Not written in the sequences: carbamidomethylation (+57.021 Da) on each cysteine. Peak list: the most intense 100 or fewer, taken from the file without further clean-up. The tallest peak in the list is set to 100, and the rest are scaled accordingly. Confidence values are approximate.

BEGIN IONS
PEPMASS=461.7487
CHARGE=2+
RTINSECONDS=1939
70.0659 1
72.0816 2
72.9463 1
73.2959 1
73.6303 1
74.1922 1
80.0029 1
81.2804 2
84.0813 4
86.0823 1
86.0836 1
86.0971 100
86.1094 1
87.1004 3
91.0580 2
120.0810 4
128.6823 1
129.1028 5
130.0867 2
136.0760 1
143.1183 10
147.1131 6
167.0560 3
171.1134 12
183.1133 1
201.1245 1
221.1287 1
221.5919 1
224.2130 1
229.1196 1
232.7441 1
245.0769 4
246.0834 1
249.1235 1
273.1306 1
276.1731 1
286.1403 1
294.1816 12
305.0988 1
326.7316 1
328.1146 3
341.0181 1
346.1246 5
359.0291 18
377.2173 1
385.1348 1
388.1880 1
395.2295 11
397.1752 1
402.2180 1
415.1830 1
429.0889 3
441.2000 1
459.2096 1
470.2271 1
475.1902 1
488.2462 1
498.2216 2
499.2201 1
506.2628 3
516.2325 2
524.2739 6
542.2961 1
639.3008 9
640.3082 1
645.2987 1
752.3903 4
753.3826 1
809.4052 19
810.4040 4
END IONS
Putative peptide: LGLDETFK (confident, 99%)
Modified residues: none
Elemental formula: C42H67N9O14
Matched intensity: 81%
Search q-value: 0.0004
Residues the ladder does not order: none
Interpreted peaks: imm(K-NH3) at 84.0813, imm(L/I) at 86.0971, imm(L/I) isotope at 87.1004, imm(F) at 120.0810, y1-H2O at 129.1028, y1-NH3 at 130.0867, a2 at 143.1183, y1 at 147.1131, b2 at 171.1134, int(LD-CO) at 201.1245, int(TF-CO) at 221.1287, int(LD) at 229.1196, int(DE) at 245.0769, int(TF) at 249.1235, y2-H2O at 276.1731, int(GLD) at 286.1403, y2 at 294.1816, int(DET-H2O) at 328.1146, int(DET) at 346.1246, y3-H2O at 377.2173, y3 at 395.2295, int(GLDE) at 415.1830, int(LDET) at 459.2096, y4-H2O at 506.2628, y4 at 524.2739, y5 at 639.3008, y5 isotope at 640.3082, y6 at 752.3903, y7 at 809.4052, y7 isotope at 810.4040

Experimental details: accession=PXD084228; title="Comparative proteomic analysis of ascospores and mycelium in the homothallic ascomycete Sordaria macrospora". The sample was sourced from Sordaria macrospora. Conditions of this sample: genotype: wild type; medium: SWG medium. Enzyme: trypsin. Recorded with HCD fragmentation (instrument: Q Exactive HF).